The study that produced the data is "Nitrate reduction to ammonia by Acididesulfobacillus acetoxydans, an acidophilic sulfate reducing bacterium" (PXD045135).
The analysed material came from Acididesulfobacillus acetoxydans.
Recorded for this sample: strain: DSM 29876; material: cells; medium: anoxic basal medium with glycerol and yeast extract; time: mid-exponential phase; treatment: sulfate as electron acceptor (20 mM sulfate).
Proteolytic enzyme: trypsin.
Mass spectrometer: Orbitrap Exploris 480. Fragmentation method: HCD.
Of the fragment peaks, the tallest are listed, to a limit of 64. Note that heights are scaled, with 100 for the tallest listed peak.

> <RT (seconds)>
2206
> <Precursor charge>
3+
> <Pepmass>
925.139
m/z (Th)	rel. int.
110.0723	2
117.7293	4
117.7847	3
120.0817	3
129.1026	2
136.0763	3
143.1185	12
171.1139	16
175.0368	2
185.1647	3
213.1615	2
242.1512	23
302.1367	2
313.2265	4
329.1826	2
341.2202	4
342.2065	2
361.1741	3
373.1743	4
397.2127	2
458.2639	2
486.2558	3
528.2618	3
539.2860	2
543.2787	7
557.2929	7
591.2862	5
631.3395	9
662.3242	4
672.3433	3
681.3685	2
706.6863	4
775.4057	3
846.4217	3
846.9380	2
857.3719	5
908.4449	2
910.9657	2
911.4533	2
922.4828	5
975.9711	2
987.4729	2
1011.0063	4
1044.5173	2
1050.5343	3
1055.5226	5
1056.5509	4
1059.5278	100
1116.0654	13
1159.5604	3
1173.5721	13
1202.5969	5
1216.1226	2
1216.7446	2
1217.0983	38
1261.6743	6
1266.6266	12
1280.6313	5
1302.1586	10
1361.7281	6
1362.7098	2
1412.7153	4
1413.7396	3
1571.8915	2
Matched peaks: 1261.6743 [y12], 631.3395 [y12^2], 846.4217 [y16^2], 910.9657 [y17^2 +E], 1011.0063 [y19^2 +AE], 1059.5278 [y20^2 +P], 1116.0654 [y21^2 +I], 1173.5721 [y22^2 +D], 1217.0983 [y23^2 +S], 1266.6266 [y24^2 +V], 1302.1586 [y25^2 +A], 171.1139 [b2 +AV], 242.1512 [b3 +A], 341.2202 [b4 +V], 543.2787 [b6 +SD], 1050.5343 [y20-H2O^2], 143.1185 [a2], 313.2265 [a4], 302.1367 [int(VSD)], 342.2065 [int(LDI)], 373.1743 [int(AVSD)], 397.2127 [int(DIPA)], 120.0817 [F immonium]
Potential peptides:
1) AVAVSDIPAEEMALDIGPASAERFASR	high, 90%
Chemical formula: C119H193N33O41S; Share of listed intensity explained: 70%; Cleavages seen: 10 of 26; Order not fixed by the main ion series: A1-V2, A9-E10, M12-D15, I16-R27